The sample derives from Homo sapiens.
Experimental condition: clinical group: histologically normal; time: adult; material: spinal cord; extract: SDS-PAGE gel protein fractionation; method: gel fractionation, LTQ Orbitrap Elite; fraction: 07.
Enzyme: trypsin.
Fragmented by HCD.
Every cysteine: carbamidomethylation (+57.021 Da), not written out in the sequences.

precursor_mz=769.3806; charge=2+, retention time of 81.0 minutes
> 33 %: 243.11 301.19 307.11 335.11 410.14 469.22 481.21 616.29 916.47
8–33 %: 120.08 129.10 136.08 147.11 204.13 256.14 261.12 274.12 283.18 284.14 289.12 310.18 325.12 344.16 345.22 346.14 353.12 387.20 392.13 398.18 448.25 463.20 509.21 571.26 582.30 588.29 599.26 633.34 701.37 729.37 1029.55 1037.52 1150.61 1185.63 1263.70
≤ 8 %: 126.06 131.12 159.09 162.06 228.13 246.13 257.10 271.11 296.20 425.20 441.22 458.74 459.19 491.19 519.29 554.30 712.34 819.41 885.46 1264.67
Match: (ac)-M(ox)YGVLPWNAFPGK
How sure: very strong
Next best: none
Modifications: acetylation on the N-terminus and oxidation on M1
Elemental formula: C74H104N16O18S
Precursor error: +2.0 ppm
From protein: Myelin proteolipid protein (PLP1, P60201)
Position in protein: 206-218
Observed mass: 1536.747 Da
Annotated peaks:
- imm. F, 120.08
- y1-H2O, 129.10
- imm. Y, 136.08
- y1, 147.11
- imm. W, 159.09
- a1, 162.06
- y2, 204.13
- PW-CO internal, 256.14
- y3-H2O, 283.18
- PW internal, 284.14
- b2-CH4SO, 289.12
- y3, 301.19
- a2, 325.12
- b2-H2O, 335.11
- b3-CH4SO, 346.14
- b2, 353.12
- b3-H2O, 392.13
- PWN internal, 398.18
- b3, 410.14
- y4, 448.25
- y8 2+, 458.74
- PWNA internal, 469.22
- a4, 481.21
- b4-H2O, 491.19
- b4, 509.21
- y5, 519.29
- PWNAF internal, 616.29
- y6, 633.34
- y7, 819.41
- y8, 916.47
- y9, 1029.55
- y11, 1185.63